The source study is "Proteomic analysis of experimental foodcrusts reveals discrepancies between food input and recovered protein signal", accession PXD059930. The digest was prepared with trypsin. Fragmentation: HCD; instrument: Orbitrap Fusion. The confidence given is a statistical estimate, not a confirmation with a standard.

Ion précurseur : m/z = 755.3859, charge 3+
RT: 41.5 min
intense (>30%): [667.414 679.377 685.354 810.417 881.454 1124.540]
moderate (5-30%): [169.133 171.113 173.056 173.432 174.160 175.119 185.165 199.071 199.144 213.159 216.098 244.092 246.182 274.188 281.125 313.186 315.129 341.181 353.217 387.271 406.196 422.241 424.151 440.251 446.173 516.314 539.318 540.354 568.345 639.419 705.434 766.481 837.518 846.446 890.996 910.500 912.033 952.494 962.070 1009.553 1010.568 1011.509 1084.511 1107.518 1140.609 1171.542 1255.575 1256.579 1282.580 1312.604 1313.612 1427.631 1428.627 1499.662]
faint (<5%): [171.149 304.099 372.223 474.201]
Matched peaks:
- 171.11: int. VA
- 171.15: int. VV-28
- 173.06: int. DG
- 175.12: y1
- 185.17: int. LV-28
- 199.14: int. VV
- 213.16: int. LV
- 244.09: int. ADG
- 274.19: y2
- 304.10: int. DGM
- 315.13: int. N(+0.98)GAA
- 341.18: int. VSGP
- 353.22: int. GPVV
- 372.22: b4
- 387.27: y3
- 406.20: int. YEL
- 424.15: int. MYE
- 516.31: y4
- 568.35: b6
- 639.42: a7
- 667.41: b7
- 679.38: y5
- 766.48: b8
- 810.42: y6
- 837.52: b9
- 881.45: y7
- 952.49: y8
- 1107.52: y10-17
- 1124.54: y10
- 1140.61: b12
- 1255.58: y11
- 1256.58: y11 isotope
- 1312.60: y12
- 1313.61: y12 isotope
- 1427.63: y13
- 1428.63: y13 isotope
Leading candidate: KVSGPVVVADGMN(+0.98)GAAMYELVR, 0.90
Modifications: deamidation on N13 | Mass error: +0.8 ppm | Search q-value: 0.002 | Source protein: V-type proton ATPase catalytic subunit A (Q39442) | Location: 26-47 | Observed mass: 2263.136 Da